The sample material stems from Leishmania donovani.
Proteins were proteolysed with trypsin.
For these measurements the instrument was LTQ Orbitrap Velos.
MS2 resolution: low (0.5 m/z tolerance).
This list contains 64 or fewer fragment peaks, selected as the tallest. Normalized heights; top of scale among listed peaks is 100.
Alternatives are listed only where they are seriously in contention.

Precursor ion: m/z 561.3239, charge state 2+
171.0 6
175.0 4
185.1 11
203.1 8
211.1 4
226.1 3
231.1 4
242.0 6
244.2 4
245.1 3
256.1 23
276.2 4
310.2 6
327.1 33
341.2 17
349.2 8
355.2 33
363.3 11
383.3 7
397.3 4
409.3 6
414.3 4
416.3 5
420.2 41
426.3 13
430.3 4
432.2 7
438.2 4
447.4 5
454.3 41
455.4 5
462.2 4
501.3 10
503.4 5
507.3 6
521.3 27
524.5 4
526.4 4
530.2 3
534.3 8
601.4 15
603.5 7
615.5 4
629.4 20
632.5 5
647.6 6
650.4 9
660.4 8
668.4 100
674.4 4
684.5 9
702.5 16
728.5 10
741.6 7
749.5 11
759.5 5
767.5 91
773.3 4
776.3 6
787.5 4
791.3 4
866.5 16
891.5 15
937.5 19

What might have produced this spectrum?
LAAVVFTGSTR
Estimated probability: 99%
Next best: nothing close

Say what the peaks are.
y(6) at 668.4; y(7) at 767.5; b(5) at 454.3; y(4) at 420.2; b(4) at 355.2; y(5) at 521.3; b(3) at 256.1; y(9) at 937.5; b(7) at 702.5; y(8) at 866.5; b(6) at 601.4; a(5) at 426.3; b(2) at 185.1; y(3) at 363.3; y(6)-H2O at 650.4; b(7)-H2O at 684.5; b(8) at 759.5; b(5) isotope at 455.4; y(5)-H2O at 503.4; y(2) at 276.2; a(7) at 674.4; y(1) at 175.0

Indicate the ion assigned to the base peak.
m/z 668.4 corresponds to y(6), i.e. the last 6 residues (FTGSTR), charge 1+.